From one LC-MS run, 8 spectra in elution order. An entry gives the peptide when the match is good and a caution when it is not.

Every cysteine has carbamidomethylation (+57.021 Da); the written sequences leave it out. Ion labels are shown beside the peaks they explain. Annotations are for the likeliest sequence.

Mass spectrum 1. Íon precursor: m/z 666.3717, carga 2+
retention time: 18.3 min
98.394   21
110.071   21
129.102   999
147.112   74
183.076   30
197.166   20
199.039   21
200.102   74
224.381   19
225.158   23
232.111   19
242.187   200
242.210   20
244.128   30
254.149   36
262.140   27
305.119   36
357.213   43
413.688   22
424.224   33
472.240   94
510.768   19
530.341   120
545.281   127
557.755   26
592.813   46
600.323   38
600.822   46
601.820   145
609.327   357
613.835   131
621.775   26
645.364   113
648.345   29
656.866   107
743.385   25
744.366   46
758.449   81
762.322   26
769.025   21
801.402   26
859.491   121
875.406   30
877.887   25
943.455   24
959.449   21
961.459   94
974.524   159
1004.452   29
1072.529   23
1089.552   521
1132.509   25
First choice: not identified

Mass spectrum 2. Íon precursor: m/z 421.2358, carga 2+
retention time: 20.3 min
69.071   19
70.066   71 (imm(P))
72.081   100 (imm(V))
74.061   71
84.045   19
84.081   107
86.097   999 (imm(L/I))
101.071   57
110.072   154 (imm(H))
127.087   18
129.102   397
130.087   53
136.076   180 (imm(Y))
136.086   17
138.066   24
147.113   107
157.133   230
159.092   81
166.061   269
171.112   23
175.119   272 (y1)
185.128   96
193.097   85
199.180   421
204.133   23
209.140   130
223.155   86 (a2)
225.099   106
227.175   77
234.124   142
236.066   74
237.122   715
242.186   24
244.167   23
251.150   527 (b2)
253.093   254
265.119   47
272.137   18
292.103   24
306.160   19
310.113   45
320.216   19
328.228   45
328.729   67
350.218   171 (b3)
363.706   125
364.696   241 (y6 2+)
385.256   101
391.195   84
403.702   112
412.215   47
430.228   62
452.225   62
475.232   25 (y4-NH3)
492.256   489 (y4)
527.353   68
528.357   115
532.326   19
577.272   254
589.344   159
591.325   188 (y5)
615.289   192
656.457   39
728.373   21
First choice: IHVPGYR (prob. 60%)

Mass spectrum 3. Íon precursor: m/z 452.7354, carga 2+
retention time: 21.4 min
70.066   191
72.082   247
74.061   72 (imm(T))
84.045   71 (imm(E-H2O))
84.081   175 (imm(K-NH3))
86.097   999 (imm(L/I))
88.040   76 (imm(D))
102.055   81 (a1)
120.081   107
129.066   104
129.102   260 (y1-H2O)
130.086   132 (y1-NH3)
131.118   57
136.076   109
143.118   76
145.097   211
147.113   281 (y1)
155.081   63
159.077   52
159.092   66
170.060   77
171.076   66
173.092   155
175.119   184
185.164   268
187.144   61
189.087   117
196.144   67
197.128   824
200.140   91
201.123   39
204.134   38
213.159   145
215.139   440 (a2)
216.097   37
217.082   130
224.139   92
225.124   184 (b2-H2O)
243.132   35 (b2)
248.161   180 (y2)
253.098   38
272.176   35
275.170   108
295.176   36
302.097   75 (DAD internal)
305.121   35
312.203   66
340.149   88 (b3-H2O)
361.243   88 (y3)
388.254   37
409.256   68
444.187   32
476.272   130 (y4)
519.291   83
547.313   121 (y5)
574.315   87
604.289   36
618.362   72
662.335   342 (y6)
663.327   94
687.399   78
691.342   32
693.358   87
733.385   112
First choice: EIDADLTK (prob. 98%)

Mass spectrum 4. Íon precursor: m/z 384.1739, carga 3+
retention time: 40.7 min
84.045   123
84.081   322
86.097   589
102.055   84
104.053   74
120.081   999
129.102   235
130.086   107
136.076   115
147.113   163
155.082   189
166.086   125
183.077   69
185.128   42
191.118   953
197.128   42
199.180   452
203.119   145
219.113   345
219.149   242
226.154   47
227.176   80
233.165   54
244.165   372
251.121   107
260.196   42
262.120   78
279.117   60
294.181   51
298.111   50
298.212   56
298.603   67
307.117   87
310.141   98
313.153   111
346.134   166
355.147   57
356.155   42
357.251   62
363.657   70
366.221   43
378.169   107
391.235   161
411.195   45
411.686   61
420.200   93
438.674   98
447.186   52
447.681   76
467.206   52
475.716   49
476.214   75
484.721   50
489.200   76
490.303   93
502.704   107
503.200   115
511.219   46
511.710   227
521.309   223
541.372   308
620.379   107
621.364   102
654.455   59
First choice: unidentified

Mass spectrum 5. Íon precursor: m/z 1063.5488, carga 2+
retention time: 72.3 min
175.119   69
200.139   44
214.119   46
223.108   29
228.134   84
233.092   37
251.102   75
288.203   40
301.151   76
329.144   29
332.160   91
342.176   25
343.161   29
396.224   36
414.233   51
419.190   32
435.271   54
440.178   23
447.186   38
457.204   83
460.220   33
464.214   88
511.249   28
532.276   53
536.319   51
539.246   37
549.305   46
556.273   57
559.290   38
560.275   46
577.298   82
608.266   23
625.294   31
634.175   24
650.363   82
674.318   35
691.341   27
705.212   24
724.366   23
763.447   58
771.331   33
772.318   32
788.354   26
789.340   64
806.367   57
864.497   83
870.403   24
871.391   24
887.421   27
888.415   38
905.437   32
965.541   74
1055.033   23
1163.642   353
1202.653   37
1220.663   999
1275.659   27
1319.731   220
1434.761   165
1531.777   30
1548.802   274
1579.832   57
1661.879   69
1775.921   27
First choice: none found

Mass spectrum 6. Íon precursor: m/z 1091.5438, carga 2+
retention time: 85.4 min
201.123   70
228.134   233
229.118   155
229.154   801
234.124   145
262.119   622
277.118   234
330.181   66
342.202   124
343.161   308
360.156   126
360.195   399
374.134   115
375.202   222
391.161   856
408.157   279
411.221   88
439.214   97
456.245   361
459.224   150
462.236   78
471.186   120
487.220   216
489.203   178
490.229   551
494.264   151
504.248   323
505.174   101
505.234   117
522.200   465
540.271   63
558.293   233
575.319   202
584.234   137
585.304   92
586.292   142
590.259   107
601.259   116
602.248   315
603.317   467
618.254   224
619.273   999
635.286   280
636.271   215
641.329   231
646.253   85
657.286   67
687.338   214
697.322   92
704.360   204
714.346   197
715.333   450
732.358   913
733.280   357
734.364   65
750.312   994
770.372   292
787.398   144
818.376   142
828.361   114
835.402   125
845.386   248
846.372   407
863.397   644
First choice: unassigned

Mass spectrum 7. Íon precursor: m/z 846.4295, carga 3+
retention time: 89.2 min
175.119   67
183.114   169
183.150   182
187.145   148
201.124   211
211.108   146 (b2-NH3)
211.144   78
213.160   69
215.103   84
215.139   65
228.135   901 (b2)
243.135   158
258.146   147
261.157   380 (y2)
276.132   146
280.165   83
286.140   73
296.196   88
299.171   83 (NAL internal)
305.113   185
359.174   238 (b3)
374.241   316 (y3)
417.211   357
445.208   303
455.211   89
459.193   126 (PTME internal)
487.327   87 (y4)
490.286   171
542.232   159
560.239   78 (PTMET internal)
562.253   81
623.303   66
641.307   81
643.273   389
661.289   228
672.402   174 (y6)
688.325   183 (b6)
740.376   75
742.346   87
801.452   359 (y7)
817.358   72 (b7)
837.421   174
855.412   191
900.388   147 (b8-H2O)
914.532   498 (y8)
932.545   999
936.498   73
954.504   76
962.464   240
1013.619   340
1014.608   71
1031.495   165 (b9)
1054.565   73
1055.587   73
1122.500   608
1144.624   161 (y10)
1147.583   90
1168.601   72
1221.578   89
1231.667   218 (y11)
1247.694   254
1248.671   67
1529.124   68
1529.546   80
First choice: VQMPTMETIFQSMVLENALLNK (prob. 99%)

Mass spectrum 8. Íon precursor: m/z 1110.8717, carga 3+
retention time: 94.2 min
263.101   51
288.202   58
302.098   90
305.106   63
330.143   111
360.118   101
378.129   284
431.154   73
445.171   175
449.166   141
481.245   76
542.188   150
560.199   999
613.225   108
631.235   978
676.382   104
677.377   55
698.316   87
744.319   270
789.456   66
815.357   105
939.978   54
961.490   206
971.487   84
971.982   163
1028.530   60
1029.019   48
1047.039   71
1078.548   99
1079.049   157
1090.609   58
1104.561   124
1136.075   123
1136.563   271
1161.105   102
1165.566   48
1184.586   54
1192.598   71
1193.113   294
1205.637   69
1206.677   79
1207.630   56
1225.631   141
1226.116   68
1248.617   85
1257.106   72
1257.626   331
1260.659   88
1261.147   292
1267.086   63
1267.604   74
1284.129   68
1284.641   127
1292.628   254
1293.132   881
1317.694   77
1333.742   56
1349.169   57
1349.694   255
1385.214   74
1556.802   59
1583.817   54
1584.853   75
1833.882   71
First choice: unassigned

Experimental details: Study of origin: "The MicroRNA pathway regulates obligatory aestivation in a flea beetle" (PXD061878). Sample from Psylliodes chrysocephalus. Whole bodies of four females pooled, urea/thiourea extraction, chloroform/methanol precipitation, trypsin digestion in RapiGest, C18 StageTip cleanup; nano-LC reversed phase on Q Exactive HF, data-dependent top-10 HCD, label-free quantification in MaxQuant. Sample conditions: material: whole body, adult females (pool of 4). Digested with trypsin. Peptide fragmentation: HCD.